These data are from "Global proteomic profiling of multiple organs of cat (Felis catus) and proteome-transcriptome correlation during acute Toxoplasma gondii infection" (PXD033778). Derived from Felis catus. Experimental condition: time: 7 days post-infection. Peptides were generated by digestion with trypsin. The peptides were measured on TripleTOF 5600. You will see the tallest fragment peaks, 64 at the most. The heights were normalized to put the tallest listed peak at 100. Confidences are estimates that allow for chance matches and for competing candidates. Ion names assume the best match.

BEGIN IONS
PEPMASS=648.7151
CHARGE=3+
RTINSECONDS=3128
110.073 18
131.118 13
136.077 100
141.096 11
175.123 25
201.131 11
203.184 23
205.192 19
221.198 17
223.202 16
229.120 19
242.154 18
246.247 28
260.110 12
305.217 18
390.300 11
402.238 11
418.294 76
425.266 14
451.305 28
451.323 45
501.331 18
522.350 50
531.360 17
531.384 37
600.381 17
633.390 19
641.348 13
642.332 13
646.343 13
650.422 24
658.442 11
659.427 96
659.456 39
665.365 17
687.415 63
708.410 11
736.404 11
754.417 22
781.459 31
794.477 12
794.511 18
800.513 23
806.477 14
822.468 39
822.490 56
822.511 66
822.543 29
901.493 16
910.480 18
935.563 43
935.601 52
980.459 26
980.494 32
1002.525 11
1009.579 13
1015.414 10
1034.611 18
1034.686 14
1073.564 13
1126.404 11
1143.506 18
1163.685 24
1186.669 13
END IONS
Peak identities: [(136.077, "Imm-Y"), (229.120, "int VE"), (242.154, "int IQ"), (260.110, "int MQ"), (305.217, "whole tag"), (390.300, "a1"), (418.294, "b1"), (451.323, "y1"), (522.350, "y2"), (531.384, "b2"), (633.390, "y3-NH3"), (650.422, "y3"), (659.427, "b3"), (781.459, "y4"), (794.511, "a4"), (822.511, "b4"), (910.480, "y5"), (935.601, "b5"), (1009.579, "y6"), (1163.685, "b7")]
Putative peptide: [iTRAQ8plex]-IIQYIVEMQAK[iTRAQ8plex] - firm, 99%
Elemental formula: C75[13C]14H150N20[15N]2O23S
Explained intensity: 46%
Protein match: Titin (TTN, A0ABI8A553)
Organism: Felis catus